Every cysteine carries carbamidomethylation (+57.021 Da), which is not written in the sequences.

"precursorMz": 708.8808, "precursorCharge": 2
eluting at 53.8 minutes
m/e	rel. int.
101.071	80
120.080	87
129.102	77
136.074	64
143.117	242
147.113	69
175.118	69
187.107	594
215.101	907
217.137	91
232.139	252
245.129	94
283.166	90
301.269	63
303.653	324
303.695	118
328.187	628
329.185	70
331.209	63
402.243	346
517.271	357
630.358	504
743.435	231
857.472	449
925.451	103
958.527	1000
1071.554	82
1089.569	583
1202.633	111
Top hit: DVLMTNLLDAVGR - 99%
PTMs: none | Formula: C60H105N17O20S | Precursor mass error: +2.0 ppm | Matched intensity: 82% | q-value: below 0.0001 | Observed mass: 1415.747 Da | Order not shown by the fragments: D1-V2
What each peak is:
  175.118 y_1
  232.139 y_2
  331.209 y_3
  402.243 y_4
  517.271 y_5
  630.358 y_6
  743.435 y_7
  857.472 y_8
  958.527 y_9
  1089.569 y_10
  1202.633 y_11
  215.101 b_2
  328.187 b_3
  1071.554 y_10-H2O
  187.107 a_2
  217.137 internal LM-CO
  245.129 internal LM

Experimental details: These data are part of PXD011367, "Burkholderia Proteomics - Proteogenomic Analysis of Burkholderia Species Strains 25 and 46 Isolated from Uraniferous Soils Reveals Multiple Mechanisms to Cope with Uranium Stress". Organism: Burkholderia sp. H5.7(2011). Digestion of the proteins employed trypsin. The mass spectrometer was Q Exactive.